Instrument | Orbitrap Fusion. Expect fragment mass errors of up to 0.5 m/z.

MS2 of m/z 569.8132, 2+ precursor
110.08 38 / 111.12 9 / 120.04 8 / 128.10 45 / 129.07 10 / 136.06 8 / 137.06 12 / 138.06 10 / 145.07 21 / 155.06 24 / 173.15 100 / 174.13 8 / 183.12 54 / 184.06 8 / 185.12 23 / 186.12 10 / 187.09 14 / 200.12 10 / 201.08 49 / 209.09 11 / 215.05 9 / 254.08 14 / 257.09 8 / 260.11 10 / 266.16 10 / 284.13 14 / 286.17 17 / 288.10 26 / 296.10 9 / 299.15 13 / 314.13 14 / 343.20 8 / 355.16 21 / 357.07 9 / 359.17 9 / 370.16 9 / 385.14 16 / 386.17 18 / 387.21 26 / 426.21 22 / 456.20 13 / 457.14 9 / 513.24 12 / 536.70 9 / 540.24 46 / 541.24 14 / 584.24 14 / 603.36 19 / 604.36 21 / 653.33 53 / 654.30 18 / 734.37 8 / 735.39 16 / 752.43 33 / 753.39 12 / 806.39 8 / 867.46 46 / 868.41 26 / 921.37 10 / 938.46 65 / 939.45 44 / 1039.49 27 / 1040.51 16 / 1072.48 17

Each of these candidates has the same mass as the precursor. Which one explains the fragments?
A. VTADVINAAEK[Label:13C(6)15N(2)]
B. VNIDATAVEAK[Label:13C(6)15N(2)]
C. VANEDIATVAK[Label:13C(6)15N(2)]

(A)
The matched b and y ions number 12 for A, 5 for B and 3 for C.

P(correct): 0.99
Peaks accounted for: y_1-H2O at 137.06; y_1 at 155.06; a_2 at 173.15; b_2-H2O at 183.12; b_2 at 201.08; b_3-H2O at 254.08; y_2-H2O at 266.16; y_2 at 284.13; y_3 at 355.16; a_4 at 359.17; b_4 at 387.21; y_4 at 426.21; y_5 at 540.24; y_5 isotope at 541.24; y_6 at 653.33; y_6 isotope at 654.30; y_7-H2O at 734.37; y_7-NH3 at 735.39; y_7 at 752.43; y_7 isotope at 753.39; y_8 at 867.46; y_8 isotope at 868.41; y_9 at 938.46; y_9 isotope at 939.45; y_10 at 1039.49; y_10 isotope at 1040.51